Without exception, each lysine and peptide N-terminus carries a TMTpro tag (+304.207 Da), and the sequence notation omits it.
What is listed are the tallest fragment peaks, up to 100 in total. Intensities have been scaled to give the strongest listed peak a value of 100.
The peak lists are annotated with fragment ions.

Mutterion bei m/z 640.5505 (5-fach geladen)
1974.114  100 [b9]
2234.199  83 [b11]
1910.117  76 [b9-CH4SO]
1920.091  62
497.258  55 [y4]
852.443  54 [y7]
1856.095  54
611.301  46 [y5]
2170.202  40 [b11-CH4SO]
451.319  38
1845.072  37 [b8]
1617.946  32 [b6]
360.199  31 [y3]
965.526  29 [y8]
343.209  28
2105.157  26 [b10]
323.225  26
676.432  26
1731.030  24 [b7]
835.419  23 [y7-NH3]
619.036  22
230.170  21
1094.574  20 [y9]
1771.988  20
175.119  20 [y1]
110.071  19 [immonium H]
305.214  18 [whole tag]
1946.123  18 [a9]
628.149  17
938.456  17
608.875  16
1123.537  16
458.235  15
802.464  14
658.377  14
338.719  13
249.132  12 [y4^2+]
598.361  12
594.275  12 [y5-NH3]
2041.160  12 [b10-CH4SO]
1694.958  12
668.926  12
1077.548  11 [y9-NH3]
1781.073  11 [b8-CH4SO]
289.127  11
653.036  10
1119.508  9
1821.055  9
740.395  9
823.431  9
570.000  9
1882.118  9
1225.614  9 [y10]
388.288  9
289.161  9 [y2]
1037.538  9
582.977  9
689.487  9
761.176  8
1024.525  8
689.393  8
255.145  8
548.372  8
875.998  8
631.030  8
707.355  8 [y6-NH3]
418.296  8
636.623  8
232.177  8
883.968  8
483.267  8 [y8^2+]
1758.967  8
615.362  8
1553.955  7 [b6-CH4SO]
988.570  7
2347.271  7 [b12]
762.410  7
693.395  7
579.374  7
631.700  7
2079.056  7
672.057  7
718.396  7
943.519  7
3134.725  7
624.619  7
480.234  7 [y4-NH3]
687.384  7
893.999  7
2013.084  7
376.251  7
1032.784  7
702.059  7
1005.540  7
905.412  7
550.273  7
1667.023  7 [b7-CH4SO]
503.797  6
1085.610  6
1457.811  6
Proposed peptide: KKM(+15.99)EGDLNEMEIQLNHANR
Certainty: secure, 99%
Close rivals: -
Modifications: oxidation on M3 | Calculated monoisotopic mass: 3197.7107 Da | Intensity explained: 51% | Bonds covered: 12 of 18 | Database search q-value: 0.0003 | Observed mass: 3197.716 Da

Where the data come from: Sample: Mus musculus. Conditions of this sample: strain: C57BL/6J; genotype: wild type; mixed in run: ages 6, 15, 24 and 30 months. The protease here was trypsin. Tandem mass spectra were obtained on Orbitrap Fusion Lumos.